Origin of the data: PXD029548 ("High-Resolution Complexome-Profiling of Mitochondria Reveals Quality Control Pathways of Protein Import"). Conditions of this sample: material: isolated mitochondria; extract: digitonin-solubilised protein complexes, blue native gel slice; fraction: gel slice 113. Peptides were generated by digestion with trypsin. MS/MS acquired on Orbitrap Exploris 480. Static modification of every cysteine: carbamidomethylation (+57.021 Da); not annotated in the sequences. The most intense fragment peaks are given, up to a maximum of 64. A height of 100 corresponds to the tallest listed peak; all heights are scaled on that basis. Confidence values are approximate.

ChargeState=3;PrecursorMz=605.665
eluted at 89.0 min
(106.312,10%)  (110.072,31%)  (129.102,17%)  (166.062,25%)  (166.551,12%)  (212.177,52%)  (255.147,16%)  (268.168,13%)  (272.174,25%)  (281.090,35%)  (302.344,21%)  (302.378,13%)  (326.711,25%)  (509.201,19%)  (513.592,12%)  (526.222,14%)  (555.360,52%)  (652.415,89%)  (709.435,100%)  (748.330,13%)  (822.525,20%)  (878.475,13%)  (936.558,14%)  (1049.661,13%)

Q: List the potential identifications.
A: (+27.99)-HDLDKEINLGPGILPR (fairly confident, 90%)

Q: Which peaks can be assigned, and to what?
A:
| m/z | ion |
|---|---|
| 110.072 | imm. H |
| 166.062 | b1 |
| 255.147 | y2-NH3 |
| 268.168 | int(LGP) |
| 272.174 | y2 |
| 281.090 | b2 |
| 326.711 | y6++ |
| 509.201 | b4 |
| 555.360 | y5 |
| 652.415 | y6 |
| 709.435 | y7 |
| 748.330 | b6-H2O |
| 822.525 | y8 |
| 936.558 | y9 |
| 1049.661 | y10 |

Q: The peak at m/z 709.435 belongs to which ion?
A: Ion y7 is the peak at m/z 709.435: the last 7 residues (GPGILPR), charge 1+.

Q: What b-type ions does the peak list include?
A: b1, b2 and b4.

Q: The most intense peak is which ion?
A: Ion: y7. m/z: 709.435. Corresponds to the last 7 residues (GPGILPR), charge 1+.

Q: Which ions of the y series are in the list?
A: y2, y5, y6, y7, y8, y9 and y10.